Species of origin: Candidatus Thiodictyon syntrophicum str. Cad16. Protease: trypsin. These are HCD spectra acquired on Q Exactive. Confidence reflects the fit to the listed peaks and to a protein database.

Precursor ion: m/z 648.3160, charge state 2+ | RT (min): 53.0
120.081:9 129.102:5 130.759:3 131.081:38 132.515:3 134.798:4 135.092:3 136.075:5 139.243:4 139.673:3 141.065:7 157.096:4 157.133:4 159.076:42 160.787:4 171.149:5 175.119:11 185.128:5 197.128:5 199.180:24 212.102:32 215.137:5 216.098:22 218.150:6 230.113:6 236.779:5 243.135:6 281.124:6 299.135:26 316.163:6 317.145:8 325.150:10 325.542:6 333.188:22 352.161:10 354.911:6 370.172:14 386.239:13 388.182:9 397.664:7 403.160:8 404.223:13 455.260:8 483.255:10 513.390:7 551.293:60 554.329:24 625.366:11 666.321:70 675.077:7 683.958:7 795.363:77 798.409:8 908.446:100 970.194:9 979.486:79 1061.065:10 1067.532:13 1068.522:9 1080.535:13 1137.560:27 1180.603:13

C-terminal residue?
Arginine (R).

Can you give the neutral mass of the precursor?
First m/z − 1.00728, then × 2: 1294.617 Da.

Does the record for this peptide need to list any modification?
No, none to report.

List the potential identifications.
SAGTALEDFASAR (prob. 0.99)

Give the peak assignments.
imm F (120.081), a2+ (131.081), b2-H2O+ (141.065), AL-CO internal (157.133), b2+ (159.076), y1+ (175.119), AL internal (185.128), AGT-H2O internal (212.102), LE-CO internal (215.137), b3+ (216.098), AGT internal (230.113), LE internal (243.135), b4-H2O+ (299.135), y3-NH3+ (316.163), b4+ (317.145), y6-NH3++ (325.150), y3+ (333.188), b5-H2O+ (370.172), b5+ (388.182), y4+ (404.223), b6-H2O+ (483.255), y5+ (551.293), y6+ (666.321), y7+ (795.363), y8+ (908.446), y9+ (979.486), y10+ (1080.535), y11+ (1137.560)

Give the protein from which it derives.
Uncharacterized protein (THSYN_03095, A0A2K8U389), residues 12 to 24.